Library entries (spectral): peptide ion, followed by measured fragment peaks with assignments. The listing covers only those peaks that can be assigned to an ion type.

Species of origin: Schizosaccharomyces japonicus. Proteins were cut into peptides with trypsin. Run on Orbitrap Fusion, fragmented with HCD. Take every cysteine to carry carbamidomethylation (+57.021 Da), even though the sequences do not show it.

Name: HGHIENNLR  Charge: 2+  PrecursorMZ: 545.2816
110.071 27 Imm-H
167.092 9 a2
175.118 6 y1
195.087 44 b2
251.150 6 internal HI
314.135 27 b3-18
332.146 13 b3
448.240 59 y7^2
476.750 42 y8^2
516.287 15 y4
536.274 71 prec-18^2
645.330 63 y5
758.415 94 y6
895.472 100 y7
952.493 72 y8
Match confidence: firm

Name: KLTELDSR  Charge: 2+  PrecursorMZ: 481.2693
101.106 2 a1
158.092 2 y1-17
175.118 3 y1
225.158 4 b2-17
242.184 6 b2
262.150 42 y2
343.234 4 b3
377.176 3 y3
459.208 3 internal TELD
472.263 8 prec-18^2
472.758 12 prec-17^2
490.262 11 y4
619.302 14 y5
682.381 3 b6-18
700.385 19 b6
702.339 5 y6-18
720.351 100 y6
815.429 6 y7-18
833.434 60 y7
Match confidence: firm

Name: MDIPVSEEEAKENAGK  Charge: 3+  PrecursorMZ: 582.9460
104.052 3 Imm-M
169.133 6 internal PV-28
197.128 4 internal PV
219.080 3 a2
247.074 22 b2
360.158 5 b3
463.228 12 y13^3
518.257 3 y5
596.278 17 y11^2
645.812 8 y12^2
685.333 6 y13-18^2
685.832 6 y13-18^2+i
694.338 100 y13^2
717.388 4 y7
750.880 8 y14^2
751.381 9 y14^2+i
808.392 6 y15^2
808.893 8 y15^2+i
846.434 5 y8
975.471 6 y9
1104.512 3 y10
1191.545 15 y11
Match confidence: firm

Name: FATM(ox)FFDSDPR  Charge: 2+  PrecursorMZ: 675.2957
120.081 6 Imm-F
175.118 4 y1
191.117 6 a2
249.090 8 internal TM(ox)
255.146 4 y2-17
272.171 100 y2
302.147 5 b3-18
320.160 4 b3
449.186 5 b4-18
467.196 7 b4
566.250 5 y9^2
586.267 4 a5
589.258 11 y5
596.255 5 b5-18
614.260 4 b5
736.324 24 y6
883.393 34 y7
1014.421 5 b9-64
1030.432 8 y8
1060.404 6 b9-18
1078.414 6 b9
1131.489 5 y9
Match confidence: firm